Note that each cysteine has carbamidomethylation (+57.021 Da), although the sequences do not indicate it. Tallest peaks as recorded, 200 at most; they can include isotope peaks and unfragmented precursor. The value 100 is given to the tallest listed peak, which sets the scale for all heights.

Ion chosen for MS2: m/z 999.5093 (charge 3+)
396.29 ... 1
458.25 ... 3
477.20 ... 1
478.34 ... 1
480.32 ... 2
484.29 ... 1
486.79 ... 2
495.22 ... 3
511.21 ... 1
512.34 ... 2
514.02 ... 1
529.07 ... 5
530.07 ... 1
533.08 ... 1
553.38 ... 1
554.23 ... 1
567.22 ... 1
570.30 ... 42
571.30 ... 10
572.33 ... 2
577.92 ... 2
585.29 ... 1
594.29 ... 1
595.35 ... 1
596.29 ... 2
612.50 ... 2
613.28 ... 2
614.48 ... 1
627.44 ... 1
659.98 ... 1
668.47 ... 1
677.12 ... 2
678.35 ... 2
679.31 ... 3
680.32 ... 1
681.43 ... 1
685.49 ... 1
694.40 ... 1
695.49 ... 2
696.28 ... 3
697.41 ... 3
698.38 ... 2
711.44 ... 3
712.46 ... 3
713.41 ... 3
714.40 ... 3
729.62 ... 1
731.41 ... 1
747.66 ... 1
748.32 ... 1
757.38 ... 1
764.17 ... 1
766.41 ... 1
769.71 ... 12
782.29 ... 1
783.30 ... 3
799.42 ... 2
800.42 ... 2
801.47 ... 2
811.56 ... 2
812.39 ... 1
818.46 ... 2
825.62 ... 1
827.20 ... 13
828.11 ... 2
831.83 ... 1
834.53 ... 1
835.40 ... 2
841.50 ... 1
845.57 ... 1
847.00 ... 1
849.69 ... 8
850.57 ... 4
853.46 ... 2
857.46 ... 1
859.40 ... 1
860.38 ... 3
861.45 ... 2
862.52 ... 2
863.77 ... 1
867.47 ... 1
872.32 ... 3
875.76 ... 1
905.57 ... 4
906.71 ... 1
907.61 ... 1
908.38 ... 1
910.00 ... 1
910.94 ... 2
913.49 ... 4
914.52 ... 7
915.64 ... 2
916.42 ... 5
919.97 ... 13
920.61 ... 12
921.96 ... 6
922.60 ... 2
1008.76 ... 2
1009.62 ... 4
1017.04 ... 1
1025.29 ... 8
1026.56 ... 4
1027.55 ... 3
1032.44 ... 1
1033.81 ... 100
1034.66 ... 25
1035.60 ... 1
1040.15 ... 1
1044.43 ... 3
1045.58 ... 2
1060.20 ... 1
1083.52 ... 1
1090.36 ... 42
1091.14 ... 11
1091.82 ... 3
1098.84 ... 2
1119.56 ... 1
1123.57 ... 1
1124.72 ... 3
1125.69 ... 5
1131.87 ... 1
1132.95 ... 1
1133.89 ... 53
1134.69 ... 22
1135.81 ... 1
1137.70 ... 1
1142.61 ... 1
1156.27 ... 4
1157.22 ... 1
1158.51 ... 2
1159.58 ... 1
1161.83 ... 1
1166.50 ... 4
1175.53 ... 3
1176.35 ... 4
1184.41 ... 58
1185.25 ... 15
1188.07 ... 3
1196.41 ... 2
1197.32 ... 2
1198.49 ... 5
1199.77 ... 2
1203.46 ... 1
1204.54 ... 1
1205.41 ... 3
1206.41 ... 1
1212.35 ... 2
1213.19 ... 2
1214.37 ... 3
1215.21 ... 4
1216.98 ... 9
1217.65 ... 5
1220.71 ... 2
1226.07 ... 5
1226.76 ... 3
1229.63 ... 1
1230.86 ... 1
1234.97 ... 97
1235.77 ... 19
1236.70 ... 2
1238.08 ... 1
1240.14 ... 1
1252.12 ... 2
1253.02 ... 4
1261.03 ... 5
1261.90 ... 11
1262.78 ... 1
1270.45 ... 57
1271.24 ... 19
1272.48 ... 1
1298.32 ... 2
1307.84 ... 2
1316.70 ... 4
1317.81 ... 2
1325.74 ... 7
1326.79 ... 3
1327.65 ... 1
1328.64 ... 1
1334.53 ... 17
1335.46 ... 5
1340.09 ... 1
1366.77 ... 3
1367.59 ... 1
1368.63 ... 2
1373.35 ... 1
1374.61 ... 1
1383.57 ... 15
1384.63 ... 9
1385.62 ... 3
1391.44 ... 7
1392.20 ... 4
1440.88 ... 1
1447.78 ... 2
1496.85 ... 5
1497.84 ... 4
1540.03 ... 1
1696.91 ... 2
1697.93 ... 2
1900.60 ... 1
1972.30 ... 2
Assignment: NTNQATTSILNADDNAVVELARDPAVQR
Confidence: almost certain
Next best: none
Chemical formula: C123H206N40O47 | Theoretical neutral mass: 2995.4959 Da | Mass error: +3.4 ppm | Bonds covered: 13 of 27 | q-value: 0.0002 | Protein: UDP-N-acetylmuramoylalanine--D-glutamate ligase (murD, Q6MIF8) | Residues: 214-241 | Organism: Bdellovibrio bacteriovorus | Observed mass: 2995.506 Da | Order not fixed by the main ion series: N1-T2, A12-D13, N15-D23, P24-R28
Ions assigned: 570.30 -> y5+ | 769.71 -> y14++ | 827.20 -> y15++ | 919.97 -> y17++ | 1033.81 -> y19++ | 1090.36 -> y20++ | 1133.89 -> y21++ | 1184.41 -> y22++ | 1234.97 -> y23++ | 1270.45 -> y24++ | 1334.53 -> y25++ | 1391.44 -> y26++ | 458.25 -> b4+ | 1044.43 -> b10+ | 613.28 -> b6-NH3+ | 713.41 -> b7-H2O+ | 714.40 -> b7-NH3+ | 800.42 -> b8-H2O+ | 914.52 -> b9-NH3+ | 1026.56 -> b10-H2O+ | 571.30 -> y5+ isotope | 915.64 -> b9-NH3+ isotope | 1045.58 -> b10+ isotope

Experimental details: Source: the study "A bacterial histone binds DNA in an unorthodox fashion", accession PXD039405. Sample conditions: organism: Bdellovibrio bacteriovorus; material: cells; extract: sucrose gradient top fraction (soluble cytosolic proteins); method: LTQ Orbitrap Velos, CID, 120 min stepped gradient. Digestion enzyme: trypsin. The fragmentation method was CID. Fragment tolerance: 0.5 m/z.